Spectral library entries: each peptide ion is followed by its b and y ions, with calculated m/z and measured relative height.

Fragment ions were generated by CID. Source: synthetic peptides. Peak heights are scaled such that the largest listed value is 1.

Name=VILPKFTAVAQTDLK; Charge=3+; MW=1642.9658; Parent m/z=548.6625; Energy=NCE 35
m/e|rel_int|ion
188.116|0.01|y3++
213.160|0.17|b2
260.197|0.05|y2
276.199|0.01|b5++
302.669|0.02|y5++
326.244|0.10|b3
338.187|0.07|y6++
375.224|0.02|y3
387.721|0.09|y7++
400.257|0.01|b7++
423.240|0.02|y8++
423.297|0.02|b4
435.776|0.06|b8++
473.764|0.01|y9++
476.271|0.09|y4
485.310|0.18|b9++
520.829|0.10|b10++
551.392|0.01|b5
584.858|0.04|b11++
604.330|0.18|y5
611.346|0.02|y11++
635.382|0.03|b12++
659.872|0.65|y12++
675.367|0.30|y6
692.895|0.04|b13++
698.460|0.01|b6
716.414|1.00|y13++
749.437|0.05|b14++
772.956|0.08|y14++
774.436|0.10|y7
799.508|0.02|b7
845.473|0.01|y8
870.545|0.16|b8
946.520|0.01|y9
969.613|0.05|b9
1040.650|0.01|b10
1093.589|0.01|y10

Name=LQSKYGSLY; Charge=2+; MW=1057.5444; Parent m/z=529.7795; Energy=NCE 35
m/e|rel_int|ion
182.081|0.08|y1
229.142|0.01|b4++
242.150|0.31|b2
295.165|0.03|y2
329.182|0.03|b3
339.184|0.01|b6++
382.197|0.01|y3
382.701|0.01|b7++
409.208|0.01|y7++
439.219|0.13|y4
439.243|0.13|b8++
457.277|0.01|b4
473.237|0.08|y8++
602.282|0.04|y5
620.340|0.02|b5
677.362|0.01|b6
730.377|0.06|y6
764.394|0.04|b7
817.409|1.00|y7
877.478|0.16|b8
945.468|0.02|y8

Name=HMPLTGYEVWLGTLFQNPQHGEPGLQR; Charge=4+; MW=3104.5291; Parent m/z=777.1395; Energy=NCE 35
m/e|rel_int|ion
240.125|0.01|b4++
269.107|0.01|b2
285.672|0.01|y5++
298.491|0.01|y8+++
341.177|0.01|y9+++
350.193|0.01|y6++
366.159|0.01|b3
373.528|0.01|y10+++
416.262|0.01|y3
447.233|0.01|y8++
454.229|0.01|y12+++
465.213|0.03|b8++
473.283|0.01|y4
479.243|0.02|b4
503.252|0.01|y13+++
511.262|0.01|y9++
514.747|0.04|b9++
559.789|0.03|y10++
570.336|0.06|y5
574.629|0.01|y15+++
580.291|0.01|b5
593.636|0.01|y16+++
607.787|0.22|b10++
616.810|0.17|y11++
631.331|0.03|y17+++
637.313|0.02|b6
664.329|0.55|b11++
693.357|0.10|y18+++
699.378|0.01|y6
726.380|0.01|y19+++
743.363|0.10|b13++
754.374|1.00|y13++
756.400|0.05|y7
769.394|0.03|y20+++
784.053|0.01|b20+++
799.905|0.18|b14++
800.376|0.18|b7
823.749|0.01|y21+++
842.756|0.01|y22+++
876.438|0.01|y23+++
878.425|0.01|b23+++
893.459|0.01|y8
897.432|0.01|b24+++
914.133|0.01|y24+++
929.419|0.10|b8
946.484|0.13|y25+++
946.492|0.13|y17++
977.813|0.02|b26+++
990.164|0.01|y26+++
994.490|0.02|b17++
1021.517|0.01|y9
1028.487|0.11|b9
1039.532|0.10|y18++
1118.570|0.01|y10
1175.576|0.01|b20++
1204.086|0.01|b21++
1214.566|0.04|b10
1232.613|0.01|y11
1235.119|0.01|y21++
1314.154|0.01|y23++
1327.650|0.01|b11
1370.696|0.01|y24++
1419.222|0.01|y25++

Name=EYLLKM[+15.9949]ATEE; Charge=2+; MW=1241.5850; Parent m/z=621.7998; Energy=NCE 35
m/e|rel_int|ion
277.103|0.13|y2
293.113|0.14|b2
324.192|0.01|b5++
378.151|0.19|y3
397.709|0.03|b6++
406.197|0.15|b3
419.205|0.08|y7++
433.228|0.10|b7++
449.188|0.09|y4
475.747|0.24|y8++
483.752|0.05|b8++
519.281|0.18|b4
596.223|0.21|y5
647.376|0.02|b5
724.318|1.00|y6
794.412|0.08|b6
837.402|0.51|y7
865.449|0.14|b7
950.486|0.29|y8
966.496|0.26|b8
1095.539|0.19|b9
1113.550|0.04|y9